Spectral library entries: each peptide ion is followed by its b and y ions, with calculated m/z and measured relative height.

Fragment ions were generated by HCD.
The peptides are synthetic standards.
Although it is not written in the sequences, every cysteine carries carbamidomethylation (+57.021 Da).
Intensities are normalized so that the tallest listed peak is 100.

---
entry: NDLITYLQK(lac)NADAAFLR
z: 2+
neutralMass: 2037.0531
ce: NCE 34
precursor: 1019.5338
mz: [175.119, 230.077, 288.203, 343.161, 435.271, 456.245, 539.288, 577.346, 692.373, 877.453, 1077.569, 1205.627, 1318.711, 1481.775, 1582.822, 1695.906]
h: [70, 54, 20, 100, 11, 13, 10, 41, 14, 32, 40, 53, 53, 23, 52, 18]
ann: ["y_1", "b_2", "y_2", "b_3", "y_3", "b_4", "y_9++", "y_5", "y_6", "y_8", "y_9", "y_10", "y_11", "y_12", "y_13", "y_14"]

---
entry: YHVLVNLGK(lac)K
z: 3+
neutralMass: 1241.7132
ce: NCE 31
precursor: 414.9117
mz: [147.113, 257.145, 301.130, 316.192, 347.229, 400.198, 404.250, 513.282, 517.334, 612.350, 631.377, 726.393, 730.446, 839.477, 843.530, 896.499]
h: [94, 18, 68, 14, 23, 92, 100, 56, 27, 35, 23, 36, 7, 1, 1, 4]
ann: ["y_1", "b_4++", "b_2", "y_5++", "y_2", "b_3", "y_3", "b_4", "y_4", "b_5", "y_5", "b_6", "y_6", "b_7", "y_7", "b_8"]

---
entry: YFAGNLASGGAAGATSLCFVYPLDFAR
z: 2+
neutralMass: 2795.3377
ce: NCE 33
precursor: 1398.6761
mz: [175.119, 246.156, 311.139, 382.176, 393.224, 508.251, 666.325, 718.388, 881.452, 980.520, 1127.588, 1287.619, 1400.703, 1487.735, 1588.783, 1659.820, 1716.841, 1787.879, 1858.916, 1915.901, 1915.937, 1972.959]
h: [24, 4, 13, 7, 69, 7, 10, 100, 72, 21, 19, 24, 10, 15, 19, 9, 27, 14, 7, 10, 10, 11]
ann: ["y_1", "y_2", "b_2", "b_3", "y_3", "y_4", "b_6", "y_6", "y_7", "y_8", "y_9", "y_10", "y_11", "y_12", "y_13", "y_14", "y_15", "y_16", "y_17", "b_20", "y_18", "y_19"]

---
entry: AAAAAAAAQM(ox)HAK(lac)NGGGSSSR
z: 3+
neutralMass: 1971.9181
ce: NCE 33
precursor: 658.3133
mz: [143.081, 175.119, 214.119, 285.156, 356.193, 427.230, 491.232, 498.267, 550.258, 565.271, 607.279, 638.789, 721.322, 738.336, 773.855, 809.374, 812.878, 844.892, 880.411, 915.929, 921.438, 992.476, 1129.534, 1276.570]
h: [61, 3, 100, 58, 35, 14, 4, 7, 4, 16, 20, 8, 33, 34, 46, 48, 26, 48, 18, 15, 30, 38, 29, 4]
ann: ["b_2", "y_1", "b_3", "b_4", "b_5", "b_6", "b_11++", "b_7", "y_6", "y_11++", "y_7", "y_12++", "y_8", "y_14++", "y_15++", "y_16++", "b_18++", "y_17++", "y_18++", "y_19++", "y_9", "y_10", "y_11", "y_12"]

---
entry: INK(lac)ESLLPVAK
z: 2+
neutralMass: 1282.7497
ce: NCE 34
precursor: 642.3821
mz: [147.113, 218.150, 228.134, 317.218, 414.271, 428.250, 527.355, 528.819, 533.811, 557.293, 585.840, 640.439, 644.325, 727.471, 757.409, 856.514, 870.493, 1056.630, 1066.614, 1170.673]
h: [7, 24, 13, 4, 100, 19, 16, 5, 1, 2, 2, 8, 2, 41, 5, 38, 1, 22, 7, 7]
ann: ["y_1", "y_2", "b_2", "y_3", "y_4", "b_3", "y_5", "y_9++", "b_9++", "b_4", "y_10++", "y_6", "b_5", "y_7", "b_6", "y_8", "b_7", "y_9", "b_9", "y_10"]